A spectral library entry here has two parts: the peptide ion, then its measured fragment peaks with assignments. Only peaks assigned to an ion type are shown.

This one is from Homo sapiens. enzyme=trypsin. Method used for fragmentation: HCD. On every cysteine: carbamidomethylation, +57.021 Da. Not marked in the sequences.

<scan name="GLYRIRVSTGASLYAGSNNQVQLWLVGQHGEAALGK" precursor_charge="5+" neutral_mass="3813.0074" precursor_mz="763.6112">
<mz>129.102 136.076 159.091 204.135 228.134 300.171 317.219 428.229 484.251 533.787 590.328 622.351 631.356 645.359 661.012 683.371 687.897 703.700 704.036 739.911 769.429 782.414 794.932 795.431 803.939 804.443 804.945 833.460 853.470 867.967 876.973 908.979 917.502 933.996 967.493 991.018 1055.042 1066.558 1103.566 1179.643 1365.728</mz>
<y>107 445 149 229 129 157 102 59 177 273 172 166 214 166 147 515 904 121 262 357 1000 268 144 395 413 619 755 414 523 115 263 113 61 343 592 168 160 245 145 178 196</y>
<assignment>"y1-H2O" "imm Y" "imm W" "y2" "int. QV" "int. LW" "y3" "int. QLW" "y10++" "y11++" "y12++" "b12-H2O++" "b12++" "y7" "b19+++" "y13++" "b13++" "b20+++" "b20+++ isotope" "y14++" "b14++" "y8" "y15-H2O++" "y15-NH3++" "y15++" "y15++ isotope" "b15++" "b16++" "y16++" "b17-H2O++" "b17++" "y17-NH3++" "y17++" "b18++" "y10" "b19++" "b20++" "y11" "y21++" "y12" "y13"</assignment>
</scan>
Confidence in the match: 0.99

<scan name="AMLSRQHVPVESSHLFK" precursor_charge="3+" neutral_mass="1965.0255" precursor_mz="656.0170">
<mz>101.072 102.055 110.072 120.081 129.102 130.086 147.113 169.134 175.090 197.128 201.124 203.085 294.182 326.171 407.265 412.714 462.248 510.774 513.275 522.281 560.307 637.296 687.368 718.389 780.390 824.420 825.942 847.433 882.482 895.492 923.489 946.497 1043.554</mz>
<y>56 59 383 144 294 174 295 322 111 224 51 85 124 72 55 871 423 52 51 577 64 113 157 134 31 620 33 319 95 304 551 153 1000</y>
<assignment>"imm Q" "imm E" "imm H" "imm F" "y1-H2O" "y1-NH3" "y1" "int. VP-CO" "a2" "int. VP" "int. LS" "b2" "y2" "int. PVE" "y3" "b7++" "b8++" "b9++" "y9-H2O++" "y9++" "b10++" "int. PVESSH" "b6" "y6" "b14++" "b7" "y14++" "y7" "y15++" "a8" "b8" "y8" "y9"</assignment>
</scan>
Confidence in the match: 0.99

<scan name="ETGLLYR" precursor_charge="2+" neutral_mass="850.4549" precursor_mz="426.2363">
<mz>136.077 143.119 171.114 175.120 203.104 213.089 270.110 321.158 338.185 383.195 434.243 451.270 564.354 621.377 722.425</mz>
<y>155 296 78 279 58 104 31 111 632 101 40 1000 119 542 75</y>
<assignment>"imm Y" "int. GL-CO" "int. GL" "y1" "a2" "b2-H2O" "b3-H2O" "y2-NH3" "y2" "b4-H2O" "y3-NH3" "y3" "y4" "y5" "y6"</assignment>
</scan>
Confidence in the match: 0.90

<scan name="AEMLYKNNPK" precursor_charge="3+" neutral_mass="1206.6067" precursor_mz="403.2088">
<mz>129.103 136.076 147.113 173.093 201.088 217.138 226.156 244.167 245.133 382.210 438.752 472.254 504.274 559.790 568.794 600.351 763.420</mz>
<y>628 235 89 547 300 500 127 136 226 293 174 284 1000 184 261 290 771</y>
<assignment>"y1-H2O" "imm Y" "y1" "a2" "b2" "int. ML-CO" "y2-H2O" "y2" "int. ML" "y6++" "y7++" "y4" "y8++" "y9-H2O++" "y9++" "y5" "y6"</assignment>
</scan>
Confidence in the match: 0.99

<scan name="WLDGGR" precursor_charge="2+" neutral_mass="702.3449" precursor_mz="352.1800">
<mz>158.092 159.092 175.119 215.114 232.139 272.136 272.176 289.162 300.170 343.667 386.179 387.205 404.189 499.262 500.249 517.273</mz>
<y>78 545 146 25 21 43 343 912 15 271 59 58 1000 36 25 792</y>
<assignment>"y1-NH3" "imm W" "y1" "y2-NH3" "y2" "y3-NH3" "a2" "y3" "b2" "parent-NH3++" "y4-H2O" "a3" "y4" "y5-H2O" "y5-NH3" "y5"</assignment>
</scan>
Confidence in the match: 0.99